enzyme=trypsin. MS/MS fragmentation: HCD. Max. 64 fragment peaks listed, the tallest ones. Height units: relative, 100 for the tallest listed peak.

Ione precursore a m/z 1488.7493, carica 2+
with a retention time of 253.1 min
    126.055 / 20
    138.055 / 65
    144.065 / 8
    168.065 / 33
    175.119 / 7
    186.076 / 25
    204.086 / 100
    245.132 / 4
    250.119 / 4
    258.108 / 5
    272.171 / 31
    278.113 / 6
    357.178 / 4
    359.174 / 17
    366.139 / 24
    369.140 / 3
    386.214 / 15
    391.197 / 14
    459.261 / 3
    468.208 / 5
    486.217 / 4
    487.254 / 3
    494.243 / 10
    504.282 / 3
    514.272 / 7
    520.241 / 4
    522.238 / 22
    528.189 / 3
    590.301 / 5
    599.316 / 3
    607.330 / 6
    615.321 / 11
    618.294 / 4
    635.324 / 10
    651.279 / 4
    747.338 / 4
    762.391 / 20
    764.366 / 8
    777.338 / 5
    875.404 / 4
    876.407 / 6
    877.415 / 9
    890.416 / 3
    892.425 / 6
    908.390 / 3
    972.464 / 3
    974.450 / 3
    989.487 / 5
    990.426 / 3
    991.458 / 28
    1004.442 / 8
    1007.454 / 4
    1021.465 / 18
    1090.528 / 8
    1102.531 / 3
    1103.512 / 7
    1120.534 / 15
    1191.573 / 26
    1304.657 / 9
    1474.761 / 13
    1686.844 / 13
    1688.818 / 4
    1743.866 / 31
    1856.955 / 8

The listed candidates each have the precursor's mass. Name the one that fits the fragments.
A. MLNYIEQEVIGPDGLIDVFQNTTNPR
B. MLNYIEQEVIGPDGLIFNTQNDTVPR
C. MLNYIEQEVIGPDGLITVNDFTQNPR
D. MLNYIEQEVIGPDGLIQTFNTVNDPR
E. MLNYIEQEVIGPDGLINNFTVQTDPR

MLNYIEQEVIGPDGLITVNDFTQNPR, option C. Matches (b and y ions) = 18 for A, 16 for B, 23 for C, 16 for D and 16 for E.

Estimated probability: 0.99
Ion assignments: 175.119 [y1]; 272.171 [y2]; 386.214 [y3]; 514.272 [y4]; 615.321 [y5]; 762.391 [y6]; 877.415 [y7]; 991.458 [y8]; 1090.528 [y9]; 1191.573 [y10]; 1304.657 [y11]; 1474.761 [y13]; 1686.844 [y15]; 1743.866 [y16]; 1856.955 [y17]; 245.132 [b2]; 359.174 [b3]; 522.238 [b4]; 635.324 [b5]; 764.366 [b6]; 892.425 [b7]; 1021.465 [b8]; 1120.534 [b9]; 618.294 [b5-NH3]; 747.338 [b6-NH3]; 875.404 [b7-NH3]; 1004.442 [b8-NH3]; 1102.531 [b9-H2O]; 1103.512 [b9-NH3]; 494.243 [a4]; 607.330 [a5]; 250.119 [int(NY-CO)]; 258.108 [int(EQ)]; 278.113 [int(NY)]; 357.178 [int(QEV)]; 391.197 [int(LNY)]; 486.217 [int(EQEV)]; 504.282 [int(LNYI)]; 520.241 [int(NYIE)]